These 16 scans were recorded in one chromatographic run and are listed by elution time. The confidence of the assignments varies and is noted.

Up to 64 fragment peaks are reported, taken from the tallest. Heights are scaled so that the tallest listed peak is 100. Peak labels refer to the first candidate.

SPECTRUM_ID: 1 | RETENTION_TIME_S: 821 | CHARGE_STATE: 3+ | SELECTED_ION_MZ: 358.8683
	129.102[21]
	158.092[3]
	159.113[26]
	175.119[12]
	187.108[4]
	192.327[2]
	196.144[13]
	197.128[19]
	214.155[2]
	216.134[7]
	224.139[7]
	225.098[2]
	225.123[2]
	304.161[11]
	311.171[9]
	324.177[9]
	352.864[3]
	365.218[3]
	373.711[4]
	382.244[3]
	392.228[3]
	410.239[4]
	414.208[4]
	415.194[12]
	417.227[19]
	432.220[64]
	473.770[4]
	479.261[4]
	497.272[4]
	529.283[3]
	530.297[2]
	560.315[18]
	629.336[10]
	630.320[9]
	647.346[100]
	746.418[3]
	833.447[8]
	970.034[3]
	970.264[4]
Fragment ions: [(158.092, "y1-NH3"), (159.113, "SV-CO internal"), (175.119, "y1"), (187.108, "SV internal"), (214.155, "a2"), (216.134, "SK internal"), (224.139, "b2-H2O"), (225.123, "b2-NH3"), (304.161, "y2"), (311.171, "b3-H2O"), (324.177, "y5²⁺"), (352.864, "p-H2O³⁺"), (373.711, "y6²⁺"), (410.239, "b4-H2O"), (414.208, "y3-H2O"), (415.194, "y3-NH3"), (417.227, "y7²⁺"), (432.220, "y3"), (473.770, "y8²⁺"), (497.272, "b5-H2O"), (560.315, "y4"), (629.336, "y5-H2O"), (630.320, "y5-NH3"), (647.346, "y5"), (746.418, "y6"), (833.447, "y7")]
Proposed sequence: QLSVSKQER - 0.99
PTMs: none | Calculated monoisotopic mass: 1073.5829 Da | Backbone bonds with an ion: 8 of 8 | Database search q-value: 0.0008

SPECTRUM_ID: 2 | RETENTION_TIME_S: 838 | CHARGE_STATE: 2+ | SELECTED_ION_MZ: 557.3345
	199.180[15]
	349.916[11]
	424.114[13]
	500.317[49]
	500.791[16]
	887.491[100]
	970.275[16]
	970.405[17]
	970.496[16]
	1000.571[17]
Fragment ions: [(199.180, "a2"), (500.317, "y4"), (500.791, "y9²⁺"), (887.491, "y8"), (1000.571, "y9")]
Proposed sequence: ILSTAQPQKK - 0.80

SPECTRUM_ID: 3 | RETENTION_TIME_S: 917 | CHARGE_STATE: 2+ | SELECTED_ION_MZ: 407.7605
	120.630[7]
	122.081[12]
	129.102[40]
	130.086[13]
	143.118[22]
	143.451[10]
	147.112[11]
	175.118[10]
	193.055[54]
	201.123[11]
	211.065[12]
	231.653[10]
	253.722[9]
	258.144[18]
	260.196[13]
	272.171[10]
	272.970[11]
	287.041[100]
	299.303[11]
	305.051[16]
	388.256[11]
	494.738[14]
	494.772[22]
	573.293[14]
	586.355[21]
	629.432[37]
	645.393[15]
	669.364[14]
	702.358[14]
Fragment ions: no assignments
Proposed sequence: no confident match

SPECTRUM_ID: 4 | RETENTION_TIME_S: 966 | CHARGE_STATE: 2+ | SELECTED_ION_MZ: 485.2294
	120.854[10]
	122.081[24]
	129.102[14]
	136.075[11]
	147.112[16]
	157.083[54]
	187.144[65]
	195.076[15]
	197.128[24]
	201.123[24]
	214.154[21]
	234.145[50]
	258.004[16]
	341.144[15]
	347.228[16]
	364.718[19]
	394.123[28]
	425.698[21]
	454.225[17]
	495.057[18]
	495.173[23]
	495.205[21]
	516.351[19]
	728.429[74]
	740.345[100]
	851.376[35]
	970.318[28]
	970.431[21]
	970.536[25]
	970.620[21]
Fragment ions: [(129.102, "y1-H2O"), (136.075, "imm. Y"), (147.112, "y1"), (234.145, "y2"), (347.228, "y3"), (394.123, "YDD internal"), (425.698, "y7-H2O²⁺"), (740.345, "y6"), (851.376, "y7-NH3")]
Proposed sequence: TQYDDLSK - 0.80

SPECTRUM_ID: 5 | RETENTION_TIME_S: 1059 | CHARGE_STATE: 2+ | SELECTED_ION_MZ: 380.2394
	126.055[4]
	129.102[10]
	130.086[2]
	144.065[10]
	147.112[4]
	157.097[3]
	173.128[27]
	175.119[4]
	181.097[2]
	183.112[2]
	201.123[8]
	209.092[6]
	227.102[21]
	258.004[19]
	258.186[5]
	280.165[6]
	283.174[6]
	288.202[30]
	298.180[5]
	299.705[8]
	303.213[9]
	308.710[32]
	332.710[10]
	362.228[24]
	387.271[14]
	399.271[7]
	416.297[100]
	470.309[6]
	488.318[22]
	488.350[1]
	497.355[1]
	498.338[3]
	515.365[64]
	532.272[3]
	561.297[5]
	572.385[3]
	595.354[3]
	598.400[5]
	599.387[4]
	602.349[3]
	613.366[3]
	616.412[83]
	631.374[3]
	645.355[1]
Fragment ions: [(129.102, "y1-H2O"), (130.086, "y1-NH3"), (147.112, "y1"), (183.112, "b2-NH3"), (298.180, "b6-H2O²⁺"), (399.271, "b4"), (498.338, "b5"), (595.354, "b6-H2O"), (613.366, "b6"), (631.374, "y6")]
Proposed sequence: KAKAVDK - 0.65

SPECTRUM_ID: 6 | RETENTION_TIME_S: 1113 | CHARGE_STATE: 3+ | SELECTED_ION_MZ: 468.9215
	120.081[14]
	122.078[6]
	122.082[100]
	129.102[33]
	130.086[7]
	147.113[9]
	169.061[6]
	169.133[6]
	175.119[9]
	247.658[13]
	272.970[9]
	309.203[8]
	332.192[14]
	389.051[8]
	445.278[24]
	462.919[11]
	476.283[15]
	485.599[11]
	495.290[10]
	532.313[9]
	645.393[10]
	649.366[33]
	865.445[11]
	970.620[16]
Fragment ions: [(120.081, "imm. F"), (129.102, "y1-H2O"), (130.086, "y1-NH3"), (147.113, "y1"), (332.192, "y3"), (445.278, "y4"), (462.919, "p-H2O³⁺"), (649.366, "y6"), (865.445, "y8")]
Proposed sequence: QSKPVSEGFIGQK - 0.90
PTMs: none | Calculated monoisotopic mass: 1403.7409 Da | Backbone bonds with an ion: 5 of 12 | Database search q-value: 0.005

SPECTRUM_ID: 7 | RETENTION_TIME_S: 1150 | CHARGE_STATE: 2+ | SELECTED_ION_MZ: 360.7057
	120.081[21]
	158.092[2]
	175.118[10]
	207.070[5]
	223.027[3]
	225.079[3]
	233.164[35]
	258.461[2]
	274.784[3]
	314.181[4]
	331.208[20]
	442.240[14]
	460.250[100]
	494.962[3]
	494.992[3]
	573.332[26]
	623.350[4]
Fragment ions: no assignments
Proposed sequence: none found

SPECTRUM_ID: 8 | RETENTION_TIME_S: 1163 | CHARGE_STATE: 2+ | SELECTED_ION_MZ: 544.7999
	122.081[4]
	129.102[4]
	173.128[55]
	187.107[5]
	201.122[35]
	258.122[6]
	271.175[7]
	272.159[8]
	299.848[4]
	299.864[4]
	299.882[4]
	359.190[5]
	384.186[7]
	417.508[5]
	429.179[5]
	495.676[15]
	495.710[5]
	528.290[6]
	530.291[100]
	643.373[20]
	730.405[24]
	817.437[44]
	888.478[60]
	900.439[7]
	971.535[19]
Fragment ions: no assignments
Proposed sequence: no confident match

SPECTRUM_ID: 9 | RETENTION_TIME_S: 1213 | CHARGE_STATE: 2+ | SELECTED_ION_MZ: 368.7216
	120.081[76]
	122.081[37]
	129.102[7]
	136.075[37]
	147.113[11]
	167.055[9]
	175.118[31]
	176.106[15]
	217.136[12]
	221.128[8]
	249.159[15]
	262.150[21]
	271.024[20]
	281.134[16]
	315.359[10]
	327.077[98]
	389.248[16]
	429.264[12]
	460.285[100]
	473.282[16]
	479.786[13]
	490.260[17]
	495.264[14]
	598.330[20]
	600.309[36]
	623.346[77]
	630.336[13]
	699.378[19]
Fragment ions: no assignments
Proposed sequence: no confident match

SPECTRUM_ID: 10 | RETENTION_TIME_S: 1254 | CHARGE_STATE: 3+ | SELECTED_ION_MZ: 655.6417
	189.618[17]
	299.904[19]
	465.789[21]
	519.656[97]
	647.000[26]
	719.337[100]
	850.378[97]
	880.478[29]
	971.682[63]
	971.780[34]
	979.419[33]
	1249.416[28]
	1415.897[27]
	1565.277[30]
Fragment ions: [(719.337, "y6"), (850.378, "y7"), (979.419, "y8")]
Proposed sequence: ASNAGGVATSGLEMTQNSNR - 0.60

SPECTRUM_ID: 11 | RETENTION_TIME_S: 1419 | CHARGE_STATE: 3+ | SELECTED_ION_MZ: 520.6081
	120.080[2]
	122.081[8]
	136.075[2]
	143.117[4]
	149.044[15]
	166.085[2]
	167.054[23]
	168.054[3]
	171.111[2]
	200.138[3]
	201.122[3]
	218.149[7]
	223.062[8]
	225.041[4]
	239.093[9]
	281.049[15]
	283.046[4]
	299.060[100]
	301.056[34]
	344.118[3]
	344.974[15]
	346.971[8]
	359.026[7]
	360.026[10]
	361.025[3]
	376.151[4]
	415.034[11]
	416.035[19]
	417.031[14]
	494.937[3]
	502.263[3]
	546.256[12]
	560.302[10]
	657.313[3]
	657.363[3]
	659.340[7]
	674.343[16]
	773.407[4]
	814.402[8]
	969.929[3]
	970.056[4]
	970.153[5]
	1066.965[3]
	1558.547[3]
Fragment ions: [(143.117, "a2"), (171.111, "b2"), (200.138, "y2-H2O"), (201.122, "y2-NH3"), (218.149, "y2"), (546.256, "b5"), (560.302, "y6"), (657.313, "y7-NH3"), (659.340, "b6"), (674.343, "y7"), (773.407, "y8")]
Proposed sequence: AVVM(+15.99)EIQVNGGDIAK - 0.99
PTMs: oxidation on M4 | Calculated monoisotopic mass: 1558.8025 Da | Backbone bonds with an ion: 7 of 14 | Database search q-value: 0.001

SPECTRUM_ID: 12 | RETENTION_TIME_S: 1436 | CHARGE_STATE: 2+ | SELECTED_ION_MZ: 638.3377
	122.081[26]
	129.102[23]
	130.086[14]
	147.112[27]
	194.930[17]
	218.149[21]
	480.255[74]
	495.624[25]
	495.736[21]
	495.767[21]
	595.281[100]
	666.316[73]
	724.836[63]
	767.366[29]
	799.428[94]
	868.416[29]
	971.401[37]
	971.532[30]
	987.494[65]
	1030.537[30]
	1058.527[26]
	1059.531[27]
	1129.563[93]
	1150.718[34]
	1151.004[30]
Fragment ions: [(129.102, "y1-H2O"), (130.086, "y1-NH3"), (147.112, "y1"), (218.149, "y2"), (799.428, "b7"), (987.494, "b9"), (1030.537, "a10"), (1058.527, "b10"), (1059.531, "b10+i"), (1129.563, "b11")]
Proposed sequence: TRDILAEMGAAK - 0.80

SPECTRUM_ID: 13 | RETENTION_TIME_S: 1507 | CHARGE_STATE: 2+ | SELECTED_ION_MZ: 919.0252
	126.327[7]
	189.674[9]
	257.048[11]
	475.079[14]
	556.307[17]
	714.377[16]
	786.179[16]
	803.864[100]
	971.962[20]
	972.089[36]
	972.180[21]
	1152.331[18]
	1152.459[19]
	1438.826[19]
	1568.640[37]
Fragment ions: [(556.307, "y6"), (714.377, "y8"), (1438.826, "y15")]
Proposed sequence: VGIEPSKSVLLTGPPGTGK - 0.60

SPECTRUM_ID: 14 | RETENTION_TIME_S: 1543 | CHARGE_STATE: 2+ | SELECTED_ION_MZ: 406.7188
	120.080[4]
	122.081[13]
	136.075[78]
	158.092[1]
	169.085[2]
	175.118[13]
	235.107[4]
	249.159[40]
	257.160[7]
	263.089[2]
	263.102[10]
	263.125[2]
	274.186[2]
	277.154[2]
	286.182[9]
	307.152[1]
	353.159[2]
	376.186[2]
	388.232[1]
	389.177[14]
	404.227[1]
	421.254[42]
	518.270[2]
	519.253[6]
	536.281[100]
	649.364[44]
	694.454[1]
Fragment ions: no assignments
Proposed sequence: unidentified

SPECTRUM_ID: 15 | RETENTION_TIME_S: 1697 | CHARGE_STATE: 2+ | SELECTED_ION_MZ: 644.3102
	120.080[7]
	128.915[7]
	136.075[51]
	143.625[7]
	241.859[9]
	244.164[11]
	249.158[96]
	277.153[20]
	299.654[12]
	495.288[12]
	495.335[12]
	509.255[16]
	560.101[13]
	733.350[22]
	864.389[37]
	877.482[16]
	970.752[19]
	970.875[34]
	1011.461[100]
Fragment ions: [(120.080, "imm. F"), (136.075, "imm. Y"), (244.164, "y2"), (249.158, "a2"), (277.153, "b2"), (733.350, "y6"), (864.389, "y7"), (1011.461, "y8")]
Proposed sequence: YIFMTMQEPK - 0.90
PTMs: none | Calculated monoisotopic mass: 1286.6039 Da | Backbone bonds with an ion: 4 of 9 | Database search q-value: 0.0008

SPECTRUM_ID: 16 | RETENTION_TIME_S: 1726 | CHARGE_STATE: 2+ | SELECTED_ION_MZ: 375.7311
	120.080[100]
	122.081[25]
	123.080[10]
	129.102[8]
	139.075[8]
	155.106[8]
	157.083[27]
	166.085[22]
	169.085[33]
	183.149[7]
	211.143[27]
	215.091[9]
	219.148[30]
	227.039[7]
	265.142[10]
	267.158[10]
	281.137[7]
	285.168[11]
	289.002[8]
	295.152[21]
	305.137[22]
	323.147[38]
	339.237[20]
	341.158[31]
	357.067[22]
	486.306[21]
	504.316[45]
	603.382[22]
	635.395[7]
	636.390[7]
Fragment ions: no assignments
Proposed sequence: none found

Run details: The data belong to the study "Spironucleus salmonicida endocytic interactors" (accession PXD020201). Sample species: Spironucleus salmonicida. Experimental condition: extract: native anti-HA co-immunoprecipitation eluate. Enzyme: trypsin. The data come from Orbitrap Fusion Lumos.